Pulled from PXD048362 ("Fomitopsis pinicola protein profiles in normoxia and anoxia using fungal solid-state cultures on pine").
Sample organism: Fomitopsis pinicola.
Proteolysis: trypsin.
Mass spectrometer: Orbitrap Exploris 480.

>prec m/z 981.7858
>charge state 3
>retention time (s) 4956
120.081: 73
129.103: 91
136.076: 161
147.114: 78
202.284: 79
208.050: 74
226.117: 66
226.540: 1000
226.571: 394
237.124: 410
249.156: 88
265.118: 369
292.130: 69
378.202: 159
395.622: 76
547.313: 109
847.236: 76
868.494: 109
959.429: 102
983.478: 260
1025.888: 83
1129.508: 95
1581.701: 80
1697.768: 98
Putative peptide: TYLYQEEVGYTGDFMYDHAIGTEIK, probability 90%
Theoretical neutral mass: 2942.3320 Da; Matched intensity: 46%; Bonds covered: 7 of 24; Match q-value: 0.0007; Neutral mass: 2942.336 Da
Explained peaks:
120.081,imm F
129.103,y1-H2O
136.076,imm Y
147.114,y1
237.124,a2
265.118,b2
292.130,internal YQ
378.202,b3
547.313,y5
868.494,y8
959.429,y17(2+)
1129.508,y20-NH3(2+)
1697.768,y15